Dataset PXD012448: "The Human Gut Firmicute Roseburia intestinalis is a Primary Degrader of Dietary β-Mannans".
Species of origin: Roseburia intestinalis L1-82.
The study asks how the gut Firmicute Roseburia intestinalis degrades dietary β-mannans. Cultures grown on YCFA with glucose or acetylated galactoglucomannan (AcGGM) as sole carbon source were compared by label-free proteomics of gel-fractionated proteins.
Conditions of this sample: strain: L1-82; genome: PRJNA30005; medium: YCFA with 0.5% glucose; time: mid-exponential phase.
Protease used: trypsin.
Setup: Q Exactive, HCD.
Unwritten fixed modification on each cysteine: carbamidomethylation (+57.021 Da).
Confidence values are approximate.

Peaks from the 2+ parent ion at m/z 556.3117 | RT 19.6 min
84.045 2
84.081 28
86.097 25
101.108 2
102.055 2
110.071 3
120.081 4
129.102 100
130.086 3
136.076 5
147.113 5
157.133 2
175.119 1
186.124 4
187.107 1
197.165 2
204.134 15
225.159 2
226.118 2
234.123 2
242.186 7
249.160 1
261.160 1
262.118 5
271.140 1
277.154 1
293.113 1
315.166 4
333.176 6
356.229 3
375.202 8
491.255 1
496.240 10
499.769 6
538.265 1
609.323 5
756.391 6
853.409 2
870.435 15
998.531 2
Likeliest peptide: LKNFLYEGK
P(correct): 0.99
Chemical formula: C53H82N12O14
Calculated monoisotopic mass: 1110.6073 Da
Explained intensity: 96%
Bonds covered: 8 of 8
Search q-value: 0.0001
Precursor neutral mass: 1110.609 Da
What each peak is:
129.102  y1-H2O
84.081  immonium K-NH3
86.097  immonium L/I
204.134  y2
870.435  y7
496.240  y4
375.202  internal-NFL
242.186  b2
499.769  y8²⁺
756.391  y6
333.176  y3
262.118  internal-NF
136.076  immonium Y
609.323  y5
147.113  y1
315.166  y3-H2O
120.081  immonium F
186.124  y2-H2O
130.086  y1-NH3
356.229  b3
234.123  internal-NF-CO
225.159  b2-NH3
101.108  immonium K
853.409  y7-NH3
998.531  y8
84.045  immonium E-H2O
102.055  immonium E
293.113  internal-YE
261.160  internal-FL
491.255  y8-NH3²⁺
249.160  internal-LY-CO
277.154  internal-LY
538.265  internal-NFLY
187.107  y2-NH3